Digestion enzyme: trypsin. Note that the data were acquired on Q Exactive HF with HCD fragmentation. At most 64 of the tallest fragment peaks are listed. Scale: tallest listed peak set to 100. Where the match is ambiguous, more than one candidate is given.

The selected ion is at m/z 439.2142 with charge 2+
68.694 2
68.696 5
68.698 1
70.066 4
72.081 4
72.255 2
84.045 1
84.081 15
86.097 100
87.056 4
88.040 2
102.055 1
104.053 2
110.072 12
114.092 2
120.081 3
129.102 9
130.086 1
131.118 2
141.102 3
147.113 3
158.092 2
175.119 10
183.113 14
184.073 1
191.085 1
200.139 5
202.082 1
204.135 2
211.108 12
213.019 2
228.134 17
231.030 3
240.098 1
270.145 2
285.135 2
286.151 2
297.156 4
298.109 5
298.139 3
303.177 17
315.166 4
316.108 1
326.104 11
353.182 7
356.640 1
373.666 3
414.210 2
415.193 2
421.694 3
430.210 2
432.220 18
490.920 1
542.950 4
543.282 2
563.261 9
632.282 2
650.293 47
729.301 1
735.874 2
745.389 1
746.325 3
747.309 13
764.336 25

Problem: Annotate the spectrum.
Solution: 86.097 imm. L/I; 650.293 y5; 764.336 y6; 432.220 y3; 303.177 y2; 228.134 b2; 747.309 y6-NH3; 211.108 b2-NH3; 175.119 y1; 563.261 y4; 200.139 a2; 315.166 b3; 297.156 b3-H2O; 87.056 imm. N; 746.325 y6-H2O; 298.139 b3-NH3; 373.666 y6-H2O++; 104.053 imm. M; 414.210 y3-H2O; 415.193 y3-NH3; 286.151 y2-NH3; 158.092 y1-NH3; 632.282 y5-H2O; 430.210 prec-H2O++; 184.073 int(NS-H2O); 84.045 imm. E-H2O; 202.082 int(NS); 102.055 imm. E

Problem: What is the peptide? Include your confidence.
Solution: LNSMEQR
How sure: 0.99

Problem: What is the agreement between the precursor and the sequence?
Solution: Error +1.7 ppm vs. calculated m/z 439.2135.

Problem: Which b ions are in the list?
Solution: b2 and b3.

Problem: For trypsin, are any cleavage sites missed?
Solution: No, none.

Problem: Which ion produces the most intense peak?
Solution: The peak at m/z 86.097 is the ion imm. L/I, which here means the immonium ion of leucine or isoleucine.